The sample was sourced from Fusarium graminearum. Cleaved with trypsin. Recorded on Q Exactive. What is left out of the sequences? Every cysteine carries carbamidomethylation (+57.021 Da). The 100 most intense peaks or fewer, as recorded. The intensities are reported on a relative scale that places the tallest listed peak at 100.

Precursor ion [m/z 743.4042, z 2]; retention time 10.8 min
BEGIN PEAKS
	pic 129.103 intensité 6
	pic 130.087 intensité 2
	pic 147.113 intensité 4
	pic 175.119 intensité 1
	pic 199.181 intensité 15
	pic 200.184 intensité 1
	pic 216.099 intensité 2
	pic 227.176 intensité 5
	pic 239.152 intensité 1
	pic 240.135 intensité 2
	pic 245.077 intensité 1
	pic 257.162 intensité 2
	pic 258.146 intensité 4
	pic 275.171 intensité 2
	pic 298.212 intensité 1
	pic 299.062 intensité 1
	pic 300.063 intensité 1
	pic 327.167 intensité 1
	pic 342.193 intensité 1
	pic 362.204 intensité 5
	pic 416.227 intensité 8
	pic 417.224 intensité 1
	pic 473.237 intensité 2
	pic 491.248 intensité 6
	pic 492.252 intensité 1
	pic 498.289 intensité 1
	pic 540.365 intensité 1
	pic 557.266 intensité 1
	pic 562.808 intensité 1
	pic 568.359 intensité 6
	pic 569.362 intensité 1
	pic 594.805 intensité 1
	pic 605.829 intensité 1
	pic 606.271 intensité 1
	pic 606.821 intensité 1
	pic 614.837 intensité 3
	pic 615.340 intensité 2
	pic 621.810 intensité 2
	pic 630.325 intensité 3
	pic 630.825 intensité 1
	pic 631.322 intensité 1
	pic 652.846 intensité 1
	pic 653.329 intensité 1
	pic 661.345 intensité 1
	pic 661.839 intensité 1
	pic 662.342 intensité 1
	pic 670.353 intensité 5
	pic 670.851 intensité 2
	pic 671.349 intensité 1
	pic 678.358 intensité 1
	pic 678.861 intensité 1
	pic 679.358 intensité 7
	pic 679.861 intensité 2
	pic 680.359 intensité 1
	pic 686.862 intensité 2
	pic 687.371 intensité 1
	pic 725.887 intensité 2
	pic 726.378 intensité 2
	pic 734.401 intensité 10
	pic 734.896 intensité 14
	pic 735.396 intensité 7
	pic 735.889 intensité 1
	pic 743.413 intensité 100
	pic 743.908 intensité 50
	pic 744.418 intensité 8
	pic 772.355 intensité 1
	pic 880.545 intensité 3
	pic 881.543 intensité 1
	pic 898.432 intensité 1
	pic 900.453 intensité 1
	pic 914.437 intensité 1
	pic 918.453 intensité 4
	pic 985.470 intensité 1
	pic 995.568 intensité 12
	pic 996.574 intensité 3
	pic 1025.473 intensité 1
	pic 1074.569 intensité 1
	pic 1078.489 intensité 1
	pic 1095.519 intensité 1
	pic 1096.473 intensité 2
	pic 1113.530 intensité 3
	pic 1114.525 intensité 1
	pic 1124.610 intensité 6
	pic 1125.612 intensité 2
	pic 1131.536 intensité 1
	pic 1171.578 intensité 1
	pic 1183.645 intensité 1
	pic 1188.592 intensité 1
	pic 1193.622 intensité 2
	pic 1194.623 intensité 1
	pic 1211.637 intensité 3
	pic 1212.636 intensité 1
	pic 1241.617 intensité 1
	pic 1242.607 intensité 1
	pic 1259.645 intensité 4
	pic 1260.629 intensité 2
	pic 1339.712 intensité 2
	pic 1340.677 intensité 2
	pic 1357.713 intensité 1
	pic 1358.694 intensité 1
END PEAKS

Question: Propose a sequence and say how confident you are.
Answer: LIANRPSKDESQK (99%)

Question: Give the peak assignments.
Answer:
- 147.113: y1
- 275.171: y2
- 362.204: y3
- 491.248: y4
- 606.271: y5
- 918.453: y8
- 1074.569: y9
- 1188.592: y10
- 594.805: y10++
- 1259.645: y11
- 630.325: y11++
- 686.862: y12++
- 227.176: b2
- 298.212: b3
- 568.359: b5
- 880.545: b8
- 995.568: b9
- 498.289: b9++
- 1124.610: b10
- 562.808: b10++
- 1211.637: b11
- 1339.712: b12
- 670.353: b12++
- 129.103: y1-H2O
- 130.087: y1-NH3
- 257.162: y2-H2O
- 258.146: y2-NH3
- 473.237: y4-H2O
- 900.453: y8-H2O
- 1171.578: y10-NH3
- 1241.617: y11-H2O
- 1242.607: y11-NH3
- 621.810: y11-NH3++
- 678.358: y12-NH3++
- 1193.622: b11-H2O
- 661.345: b12-H2O++
- 661.839: b12-NH3++
- 199.181: a2
- 540.365: a5
- 1183.645: a11
- 734.401: precursor-H2O++
- 734.896: precursor-NH3++
- 216.099: int. SQ
- 245.077: int. DE
- 342.193: int. ANR
- 200.184: a2 M+1
- 492.252: y4 M+1
- 569.362: b5 M+1
- 630.825: y11++ M+1
- 631.322: y11++ M+2
- 662.342: b12-NH3++ M+1
- 670.851: b12++ M+1
- 671.349: b12++ M+2
- 678.861: y12-NH3++ M+1
- 735.396: precursor-NH3++ M+1
- 881.543: b8 M+1
- 996.574: b9 M+1
- 1125.612: b10 M+1
- 1194.623: b11-H2O M+1
- 1212.636: b11 M+1

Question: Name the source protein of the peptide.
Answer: Methylenetetrahydrofolate dehydrogenase [NAD(+)] (FUG_LOCUS431792, A0A4E9EFZ1, Gibberella zeae), residues 375 to 387.

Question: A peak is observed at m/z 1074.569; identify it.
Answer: The peak at m/z 1074.569 is y9: the last 9 residues (RPSKDESQK), charge 1+.

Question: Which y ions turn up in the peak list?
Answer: y1, y2, y3, y4, y5, y8, y9, y10, y11 and y12.